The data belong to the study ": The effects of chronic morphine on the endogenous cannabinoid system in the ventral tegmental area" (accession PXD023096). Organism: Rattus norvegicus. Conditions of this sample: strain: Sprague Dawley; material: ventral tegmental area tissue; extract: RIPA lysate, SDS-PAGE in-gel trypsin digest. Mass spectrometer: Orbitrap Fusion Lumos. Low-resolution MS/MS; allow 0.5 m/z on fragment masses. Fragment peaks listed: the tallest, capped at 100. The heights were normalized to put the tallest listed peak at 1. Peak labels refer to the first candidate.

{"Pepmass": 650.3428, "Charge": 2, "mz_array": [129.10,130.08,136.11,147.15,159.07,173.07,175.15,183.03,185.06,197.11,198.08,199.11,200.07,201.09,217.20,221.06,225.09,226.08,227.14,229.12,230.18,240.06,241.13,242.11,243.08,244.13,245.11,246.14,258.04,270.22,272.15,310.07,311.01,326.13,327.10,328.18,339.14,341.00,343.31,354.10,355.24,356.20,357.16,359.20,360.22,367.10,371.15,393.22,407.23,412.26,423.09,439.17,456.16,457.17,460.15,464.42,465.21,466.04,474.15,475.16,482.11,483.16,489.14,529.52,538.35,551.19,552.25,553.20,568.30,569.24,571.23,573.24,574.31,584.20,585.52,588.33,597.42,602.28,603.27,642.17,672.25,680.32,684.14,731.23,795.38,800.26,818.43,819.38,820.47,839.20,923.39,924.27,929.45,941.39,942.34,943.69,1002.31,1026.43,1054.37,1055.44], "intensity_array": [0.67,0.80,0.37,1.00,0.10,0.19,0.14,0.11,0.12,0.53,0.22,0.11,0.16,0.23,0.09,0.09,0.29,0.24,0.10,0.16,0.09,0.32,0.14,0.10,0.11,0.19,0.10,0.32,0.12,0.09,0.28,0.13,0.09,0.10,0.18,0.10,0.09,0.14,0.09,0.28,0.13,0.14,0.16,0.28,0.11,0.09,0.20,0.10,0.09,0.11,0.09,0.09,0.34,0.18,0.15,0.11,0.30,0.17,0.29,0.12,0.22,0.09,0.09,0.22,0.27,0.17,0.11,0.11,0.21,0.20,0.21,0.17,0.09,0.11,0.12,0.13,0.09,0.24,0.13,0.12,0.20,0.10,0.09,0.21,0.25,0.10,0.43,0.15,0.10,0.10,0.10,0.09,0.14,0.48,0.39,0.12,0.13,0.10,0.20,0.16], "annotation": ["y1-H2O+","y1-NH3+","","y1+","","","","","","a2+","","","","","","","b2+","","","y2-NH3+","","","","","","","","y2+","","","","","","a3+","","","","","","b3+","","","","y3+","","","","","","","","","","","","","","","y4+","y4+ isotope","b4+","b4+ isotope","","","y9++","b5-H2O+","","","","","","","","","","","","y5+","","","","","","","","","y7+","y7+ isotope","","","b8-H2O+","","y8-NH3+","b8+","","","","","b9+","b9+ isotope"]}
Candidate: (-17.03)-QLEQSEKDLVK - confident, 99%
Modifications: ammonia loss on the N-terminus; Chemical formula: C56H94N14O21; Calculated mass: 1298.6718 Da; Share of listed intensity explained: 40%; Protein's organism: Rattus norvegicus; Order not fixed by the main ion series: Q1-L2, S5-E6